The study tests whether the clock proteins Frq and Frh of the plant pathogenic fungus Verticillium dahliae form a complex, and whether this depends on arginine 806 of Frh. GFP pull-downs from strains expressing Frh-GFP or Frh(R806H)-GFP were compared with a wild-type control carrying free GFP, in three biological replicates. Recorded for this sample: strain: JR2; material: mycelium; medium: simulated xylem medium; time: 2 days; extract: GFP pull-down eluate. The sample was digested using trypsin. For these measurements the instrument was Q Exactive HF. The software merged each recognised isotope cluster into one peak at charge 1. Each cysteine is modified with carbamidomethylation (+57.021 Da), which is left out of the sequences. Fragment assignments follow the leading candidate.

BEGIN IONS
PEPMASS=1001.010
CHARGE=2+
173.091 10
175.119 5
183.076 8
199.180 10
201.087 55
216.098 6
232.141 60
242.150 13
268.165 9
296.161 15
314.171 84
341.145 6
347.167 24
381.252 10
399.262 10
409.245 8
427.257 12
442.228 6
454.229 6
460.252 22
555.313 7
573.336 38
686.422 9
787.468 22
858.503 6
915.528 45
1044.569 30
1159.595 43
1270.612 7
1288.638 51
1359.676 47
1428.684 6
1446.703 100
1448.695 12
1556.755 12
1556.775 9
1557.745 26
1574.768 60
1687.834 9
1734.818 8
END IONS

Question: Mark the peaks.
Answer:
ion	m/z
y1 +R	175.119
y2 +G	232.141
y3 +D	347.167
y4 +L	460.252
y5 +L	573.336
y6 +I	686.422
y7 +T	787.468
y8 +A	858.503
y9 +G	915.528
y10 +E	1044.569
y11 +D	1159.595
y12 +E	1288.638
y13 +A	1359.676
y14 +S	1446.703
y15 +Q	1574.768
b2 +EA	201.087
b3 +L	314.171
b4 +I	427.257
b5 +Q	555.313
b14	1428.684
y15-H2O	1556.755
y15-NH3	1557.745
b2-H2O	183.076
b3-H2O	296.161
b4-H2O	409.245
a2	173.091
a4	399.262
int(QS)	216.098
int(IQ)	242.150

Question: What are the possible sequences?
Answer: EALIQSAEDEGATILLDGR
Posterior probability: 0.99
Also possible: nothing close

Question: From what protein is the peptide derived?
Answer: methylmalonate-semialdehyde dehydrogenase (CoA acylating) (VDGE_04128, A0A444S332), residues 416 to 434 (other genes whose proteins hold it: 1).